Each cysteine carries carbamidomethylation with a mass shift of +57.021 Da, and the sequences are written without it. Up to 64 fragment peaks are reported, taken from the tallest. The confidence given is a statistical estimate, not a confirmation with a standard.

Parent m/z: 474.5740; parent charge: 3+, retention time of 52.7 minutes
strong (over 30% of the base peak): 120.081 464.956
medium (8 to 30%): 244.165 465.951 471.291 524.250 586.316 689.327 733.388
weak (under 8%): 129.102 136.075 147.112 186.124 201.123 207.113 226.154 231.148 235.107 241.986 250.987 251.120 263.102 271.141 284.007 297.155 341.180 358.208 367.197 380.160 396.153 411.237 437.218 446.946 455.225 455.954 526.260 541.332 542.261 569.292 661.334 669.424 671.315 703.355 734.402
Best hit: KYYSFFDLNPK, confident, 99%
PTMs: none
Theoretical neutral mass: 1420.7027 Da
Mass error: -1.8 ppm
Matched intensity: 55%
Measured neutral mass: 1420.700 Da
Residues whose order the peaks leave open: K1-Y3
Fragment matches:
imm F 120.081
y5 586.316
y2 244.165
b5 689.327
y6 733.388
y4 471.291
b4-H2O 524.250
b4 542.261
y1-H2O 129.102
y3 358.208
b5-H2O 671.315
y2-H2O 226.154
imm Y 136.075
a5 661.334
y3-NH3 341.180
int(FD) 263.102
y1 147.112
b3 455.225
b3-H2O 437.218
y5-NH3 569.292
int(SF) 235.107
y6^2 367.197
int(SF-CO) 207.113

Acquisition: The sample derives from Homo sapiens. Which fragmentation method? HCD.